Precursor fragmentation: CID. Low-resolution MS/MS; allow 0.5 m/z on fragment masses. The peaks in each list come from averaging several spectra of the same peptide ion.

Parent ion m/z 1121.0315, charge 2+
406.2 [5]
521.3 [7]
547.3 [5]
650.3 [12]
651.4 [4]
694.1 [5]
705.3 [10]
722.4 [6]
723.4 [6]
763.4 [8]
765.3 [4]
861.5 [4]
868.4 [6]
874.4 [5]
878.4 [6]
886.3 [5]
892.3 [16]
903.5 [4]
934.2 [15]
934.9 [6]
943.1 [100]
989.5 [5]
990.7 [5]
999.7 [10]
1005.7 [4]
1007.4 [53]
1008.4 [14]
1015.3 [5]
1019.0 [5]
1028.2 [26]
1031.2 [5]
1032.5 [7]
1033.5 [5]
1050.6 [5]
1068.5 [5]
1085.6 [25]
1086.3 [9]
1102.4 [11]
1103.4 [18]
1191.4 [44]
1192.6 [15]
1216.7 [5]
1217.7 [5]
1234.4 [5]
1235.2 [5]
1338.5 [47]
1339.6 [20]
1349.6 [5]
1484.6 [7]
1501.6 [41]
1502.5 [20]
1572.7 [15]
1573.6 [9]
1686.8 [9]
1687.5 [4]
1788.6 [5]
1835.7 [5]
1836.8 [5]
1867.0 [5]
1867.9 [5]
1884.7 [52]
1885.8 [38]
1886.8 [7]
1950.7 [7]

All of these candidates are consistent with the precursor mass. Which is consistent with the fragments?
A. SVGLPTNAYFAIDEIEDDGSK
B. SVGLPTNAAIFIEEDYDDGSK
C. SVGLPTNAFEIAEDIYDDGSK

A
A count of matched b and y ions gives 21 for A, 11 for B and 11 for C.

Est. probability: 0.99
Fragment assignments:
943.1	y17++
1007.4	y9
1884.7	y17
1338.5	y12
1191.4	y11
1501.6	y13
1885.8	y17 isotope
1028.2	y19++
1339.6	y12 isotope
1502.5	y13 isotope
1103.4	y10-NH3 or b11-H2O
892.3	y8
1572.7	y14
1192.6	y11 isotope
934.2	y17-H2O++
1008.4	y9 isotope
650.3	y6
1102.4	y10-H2O
999.7	y18++
1573.6	y14 isotope
1686.8	y15
763.4	y7
1484.6	y13-NH3
1950.7	b18
1032.5	b10-H2O
521.3	y5
723.4	b8-NH3
722.4	b8-H2O
874.4	y8-H2O
1835.7	b17
1217.7	b12-NH3
1349.6	b13
886.3	b9-NH3
1050.6	b10
1867.0	y17-H2O
989.5	y9-H2O
1216.7	b12-H2O
406.2	y4
1836.8	b17 isotope
1068.5	y20-H2O++
903.5	b9